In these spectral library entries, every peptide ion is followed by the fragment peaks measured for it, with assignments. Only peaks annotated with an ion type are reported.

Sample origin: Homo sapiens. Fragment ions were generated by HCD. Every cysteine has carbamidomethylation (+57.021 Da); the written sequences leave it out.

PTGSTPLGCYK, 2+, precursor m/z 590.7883
129.103, Intensität 0.38 y1-H2O+
130.087, Intensität 0.23 y1-NH3+
136.076, Intensität 0.66 Y immonium
147.113, Intensität 0.35 y1+
171.113, Intensität 0.89 a2+
183.150, Intensität 0.06 internal PL-CO
199.108, Intensität 0.41 b2+
211.145, Intensität 0.12 internal PL
228.136, Intensität 0.14 a3+
238.120, Intensität 0.14 b3-H2O+
310.177, Intensität 0.12 y2+
315.168, Intensität 0.11 a4+
325.151, Intensität 0.05 b4-H2O+
343.163, Intensität 0.06 b4+
426.201, Intensität 0.09 b5-H2O+
428.198, Intensität 0.05 internal PLGC
527.230, Intensität 0.29 y4+
640.319, Intensität 0.12 y5+
737.366, Intensität 1.00 y6+
838.418, Intensität 0.20 y7+
925.444, Intensität 0.11 y8+
982.464, Intensität 0.60 y9+
1083.518, Intensität 0.60 y10+
Assignment confidence: secure

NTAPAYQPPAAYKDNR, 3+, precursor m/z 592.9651
136.077, Intensität 0.15 Y immonium
141.103, Intensität 0.15 internal AP-CO
143.083, Intensität 0.04 internal AA
169.098, Intensität 0.36 internal AP
188.103, Intensität 0.14 a2+
198.088, Intensität 0.18 b2-H2O+
199.073, Intensität 0.18 b2-NH3+
216.099, Intensität 0.69 b2+
240.136, Intensität 0.04 internal APA
269.126, Intensität 0.20 b3-H2O+
287.136, Intensität 0.09 b3+
289.163, Intensität 0.43 y2+
292.130, Intensität 0.18 internal YQ
332.162, Intensität 0.24 internal PAY
460.222, Intensität 0.32 internal PAYQ
467.742, Intensität 0.08 y8++
497.587, Intensität 0.15 y13+++
497.922, Intensität 0.18 y13+++ M+1
516.270, Intensität 0.60 y9++
532.285, Intensität 0.04 y4+
571.295, Intensität 0.04 y10-H2O++
571.790, Intensität 0.12 y10-NH3++
572.290, Intensität 0.12 y10-NH3++ M+1
661.829, Intensität 0.04 y11++
695.352, Intensität 0.04 y5+
737.361, Intensität 0.04 y13-NH3++
745.880, Intensität 0.24 y13++
746.378, Intensität 0.26 y13++ M+1
766.384, Intensität 0.04 y6+
781.399, Intensität 0.05 y14++
934.481, Intensität 0.29 y8+
1031.535, Intensität 1.00 y9+
Assignment confidence: secure

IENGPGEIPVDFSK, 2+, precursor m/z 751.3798
120.080, Intensität 0.04 F immonium
129.102, Intensität 0.05 y1-H2O+
147.113, Intensität 0.07 y1+
155.081, Intensität 0.04 internal GP
215.138, Intensität 0.23 a2+
234.144, Intensität 0.13 y2+
243.133, Intensität 0.23 b2+
284.124, Intensität 0.13 internal PGE
312.155, Intensität 0.13 internal PVD
341.144, Intensität 0.07 internal GPGE
357.177, Intensität 0.04 b3+
381.212, Intensität 0.13 y3+
397.208, Intensität 0.08 internal PGEI
459.222, Intensität 0.08 internal PVDF
496.239, Intensität 0.16 y4+
544.784, Intensität 0.11 y10++
546.257, Intensität 0.05 internal PVDFS
674.349, Intensität 0.07 y6-H2O+
692.360, Intensität 1.00 y6+
805.444, Intensität 0.19 y7+
934.485, Intensität 0.04 y8+
991.507, Intensität 0.10 y9+
1088.559, Intensität 0.18 y10+
1259.626, Intensität 0.04 y12+
Assignment confidence: secure